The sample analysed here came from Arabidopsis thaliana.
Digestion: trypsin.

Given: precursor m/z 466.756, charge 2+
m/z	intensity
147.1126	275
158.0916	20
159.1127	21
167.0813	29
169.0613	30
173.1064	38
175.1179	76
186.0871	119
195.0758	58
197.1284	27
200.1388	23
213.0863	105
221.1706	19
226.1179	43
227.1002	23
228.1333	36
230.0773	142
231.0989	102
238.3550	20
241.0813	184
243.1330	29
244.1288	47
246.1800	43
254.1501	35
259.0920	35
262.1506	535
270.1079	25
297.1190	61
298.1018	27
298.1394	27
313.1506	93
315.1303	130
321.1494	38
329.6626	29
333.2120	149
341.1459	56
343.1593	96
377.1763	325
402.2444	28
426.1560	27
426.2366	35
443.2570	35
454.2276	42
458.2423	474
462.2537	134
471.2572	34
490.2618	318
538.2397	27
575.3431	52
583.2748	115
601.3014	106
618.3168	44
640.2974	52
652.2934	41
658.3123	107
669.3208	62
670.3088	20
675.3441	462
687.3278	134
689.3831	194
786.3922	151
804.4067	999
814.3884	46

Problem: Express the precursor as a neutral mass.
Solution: Multiplying (m/z − 1.00728) by 2 gives a neutral mass of 931.497 Da.

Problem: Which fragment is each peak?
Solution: 147.1126 y1 +K, 246.1800 y2 +V, 333.2120 y3 +S, 462.2537 y4 +E, 575.3431 y5 +I, 689.3831 y6 +N, 804.4067 y7 +D, 244.1288 b2 +KD, 471.2572 b4 +NI, 687.3278 b6 +ES, 786.3922 b7 +V, 226.1179 b2-H2O, 227.1002 b2-NH3, 341.1459 b3-NH3, 454.2276 b4-NH3, 583.2748 b5-NH3, 669.3208 b6-H2O, 670.3088 b6-NH3, 443.2570 a4, 458.2423 precursor-NH3 2+, 200.1388 internal NI-CO, 228.1333 internal NI, 230.0773 internal DN, 243.1330 internal IE, 343.1593 internal DNI

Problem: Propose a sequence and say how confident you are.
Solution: KDNIESVK, probability 99%

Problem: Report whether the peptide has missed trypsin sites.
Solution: Cleavage was missed after K1, for a total of 1.